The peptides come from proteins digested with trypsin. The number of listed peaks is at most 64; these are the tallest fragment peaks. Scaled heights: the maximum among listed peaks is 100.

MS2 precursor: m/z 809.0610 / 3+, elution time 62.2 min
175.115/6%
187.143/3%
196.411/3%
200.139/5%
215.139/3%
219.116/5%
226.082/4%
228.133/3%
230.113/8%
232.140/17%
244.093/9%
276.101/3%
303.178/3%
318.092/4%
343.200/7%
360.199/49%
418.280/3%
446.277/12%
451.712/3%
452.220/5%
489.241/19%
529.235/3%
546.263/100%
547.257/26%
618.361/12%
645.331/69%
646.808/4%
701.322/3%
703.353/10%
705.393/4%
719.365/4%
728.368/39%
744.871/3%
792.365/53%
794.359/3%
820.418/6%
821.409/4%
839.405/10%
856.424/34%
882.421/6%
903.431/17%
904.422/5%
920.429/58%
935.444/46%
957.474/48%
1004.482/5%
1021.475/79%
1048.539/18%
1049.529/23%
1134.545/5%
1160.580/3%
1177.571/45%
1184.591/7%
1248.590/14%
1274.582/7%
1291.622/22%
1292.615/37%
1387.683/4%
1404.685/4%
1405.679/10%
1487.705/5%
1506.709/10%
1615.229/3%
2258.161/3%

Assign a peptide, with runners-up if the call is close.
KFGITASDDLENLTQM[+15.9949]VGEGAGR
Est. probability: 99%
Alternative assignments: n/a

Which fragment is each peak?
187.143  internal-IT-CO
200.139  internal-NL-CO
215.139  internal-IT
226.082  internal-EN-H2O
228.133  internal-NL
230.113  internal-TQ
232.140  y2
244.093  internal-EN
276.101  internal-QM[+15.9949]
303.178  y3
318.092  internal-SDD
343.200  internal-LTQ
360.199  y4
418.280  a4
446.277  b4
451.712  y9-H2O++
489.241  y5
529.235  y6-NH3
546.263  y6
618.361  b6
645.331  y7
705.393  b7
728.368  y8-CH4SO
744.871  b14-NH3++
792.365  y8
820.418  b8
856.424  y9-CH4SO
882.421  b16-NH3++
904.422  y17++
920.429  y9
935.444  b9
957.474  y10-CH4SO
1021.475  y10
1048.539  b10
1134.545  y11
1177.571  b11
1248.590  y12
1274.582  b12-NH3
1291.622  b12
1387.683  b13-NH3
1404.685  b13

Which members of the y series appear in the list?
y2, y3, y4, y5, y6, y7, y8, y9, y10, y11, y12 and y17.

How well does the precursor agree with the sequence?
We calculate m/z 809.0603, so the error is +0.9 ppm.

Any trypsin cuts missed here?
1, located after K1.

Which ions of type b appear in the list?
b4, b6, b7, b8, b9, b10, b11, b12 and b13.